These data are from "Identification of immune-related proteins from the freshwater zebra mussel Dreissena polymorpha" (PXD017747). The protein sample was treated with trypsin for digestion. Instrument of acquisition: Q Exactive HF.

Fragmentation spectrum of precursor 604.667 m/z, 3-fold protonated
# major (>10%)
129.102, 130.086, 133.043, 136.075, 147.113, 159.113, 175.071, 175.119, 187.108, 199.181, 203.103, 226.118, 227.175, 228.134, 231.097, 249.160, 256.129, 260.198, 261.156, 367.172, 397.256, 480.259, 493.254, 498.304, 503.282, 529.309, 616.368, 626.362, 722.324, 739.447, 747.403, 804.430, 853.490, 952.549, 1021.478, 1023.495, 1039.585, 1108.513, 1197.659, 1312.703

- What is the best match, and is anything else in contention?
  ILSSVDGTSVNIGATHIK
Probability: 0.99

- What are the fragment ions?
  - 129.102: y1-H2O
- 130.086: y1-NH3
- 147.113: y1
- 159.113: internal-SV-CO
- 175.071: internal-SS
- 187.108: internal-SV
- 199.181: a2
- 227.175: b2
- 228.134: internal-NI
- 260.198: y2
- 367.172: internal-GATH
- 397.256: y3
- 498.304: y4
- 626.362: y6
- 739.447: y7
- 853.490: y8
- 952.549: y9
- 1039.585: y10
- 1197.659: y12

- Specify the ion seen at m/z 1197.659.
  The ion observed at m/z 1197.659 is y12. It represents the last 12 residues (GTSVNIGATHIK), charge 1+.

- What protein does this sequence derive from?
  Sushi domain-containing protein (DPMN_061121, A0A9D4C788), residues 773 to 790 (shared; other genes: 2).